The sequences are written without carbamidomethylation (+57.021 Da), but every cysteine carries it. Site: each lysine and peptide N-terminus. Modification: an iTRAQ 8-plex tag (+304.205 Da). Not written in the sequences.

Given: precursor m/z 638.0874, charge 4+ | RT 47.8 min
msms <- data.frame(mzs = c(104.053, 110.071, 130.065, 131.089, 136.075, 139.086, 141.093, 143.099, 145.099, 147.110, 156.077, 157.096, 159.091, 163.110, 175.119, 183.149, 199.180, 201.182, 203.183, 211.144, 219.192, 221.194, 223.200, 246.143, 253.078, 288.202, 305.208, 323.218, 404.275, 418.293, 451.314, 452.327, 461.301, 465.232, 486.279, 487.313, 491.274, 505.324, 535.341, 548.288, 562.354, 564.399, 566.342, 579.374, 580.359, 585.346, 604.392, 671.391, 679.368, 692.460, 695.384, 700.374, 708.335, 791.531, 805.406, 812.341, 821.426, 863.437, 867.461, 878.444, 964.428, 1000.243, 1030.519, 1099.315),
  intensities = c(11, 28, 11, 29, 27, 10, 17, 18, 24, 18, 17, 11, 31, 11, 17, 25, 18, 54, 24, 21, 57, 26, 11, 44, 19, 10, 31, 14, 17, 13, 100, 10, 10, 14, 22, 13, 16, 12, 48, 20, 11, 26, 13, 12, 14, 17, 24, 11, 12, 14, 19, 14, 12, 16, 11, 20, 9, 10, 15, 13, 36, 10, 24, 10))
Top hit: GEGWDDIMKDVEDK
Reliability: firm
Modified residues: only the fixed ones
Elemental formula: C90[13C]21H177N26[15N]3O36S
Bonds covered: 7 of 13
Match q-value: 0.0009
Order not fixed by the main ion series: G1-E2, G3-D6, I7-M8, K9-D10
Fragment annotation: 104.053: imm(M); 159.091: imm(W); 451.314: y1; 491.274: b2; 566.342: y2; 671.391: y6^2; 679.368: internal MKD; 695.384: y3; 878.444: b10^2; 964.428: b6

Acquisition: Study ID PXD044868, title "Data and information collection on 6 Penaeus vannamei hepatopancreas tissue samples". Material from Penaeus vannamei was analysed. Sample conditions: material: hepatopancreas; treatment: white spot syndrome virus infection; time: 12 h post infection. Enzyme: trypsin. For these measurements the instrument was Q Exactive HF.